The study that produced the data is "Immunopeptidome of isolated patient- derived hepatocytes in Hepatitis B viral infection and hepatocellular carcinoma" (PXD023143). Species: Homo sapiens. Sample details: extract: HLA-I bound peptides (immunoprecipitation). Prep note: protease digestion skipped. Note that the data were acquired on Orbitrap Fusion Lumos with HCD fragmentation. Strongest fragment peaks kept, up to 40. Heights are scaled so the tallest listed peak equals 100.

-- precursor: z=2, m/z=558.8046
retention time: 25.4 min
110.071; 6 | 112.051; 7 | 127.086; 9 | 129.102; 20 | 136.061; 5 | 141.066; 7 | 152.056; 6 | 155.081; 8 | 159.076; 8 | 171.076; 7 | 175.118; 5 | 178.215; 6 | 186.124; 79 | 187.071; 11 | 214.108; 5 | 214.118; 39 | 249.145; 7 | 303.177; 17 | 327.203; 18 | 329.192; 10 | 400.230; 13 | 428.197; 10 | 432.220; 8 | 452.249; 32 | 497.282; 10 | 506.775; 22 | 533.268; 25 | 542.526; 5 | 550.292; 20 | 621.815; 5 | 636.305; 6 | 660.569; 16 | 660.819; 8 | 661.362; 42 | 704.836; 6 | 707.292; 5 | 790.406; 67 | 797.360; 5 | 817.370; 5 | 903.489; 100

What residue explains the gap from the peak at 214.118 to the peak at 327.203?
A gap of 113.085 fits leucine or isoleucine (L/I), residue mass 113.084.

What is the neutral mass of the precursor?
It comes to 1115.595 Da, via (m/z − 1.00728) × 2.

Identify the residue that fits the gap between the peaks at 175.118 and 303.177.
For a gap of 128.059, the match is glutamine (Q), with residue mass 128.059.

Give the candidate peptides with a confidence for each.
1) NVLEKTEQR (high, 99%)

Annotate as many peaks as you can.
175.12  y1 +R
303.18  y2 +Q
432.22  y3 +E
533.27  y4 +T
661.36  y5 +K
790.41  y6 +E
903.49  y7 +L
452.25  y7++
214.12  b2 +NV
327.20  b3 +L
186.12  a2
550.29  precursor-NH3++

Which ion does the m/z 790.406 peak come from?
Peak m/z 790.406 -> y6: the last 6 residues (EKTEQR), charge 1+.

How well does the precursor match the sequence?
Since the calculated m/z is 558.8040, the error works out to +1.0 ppm.

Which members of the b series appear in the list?
b2 and b3.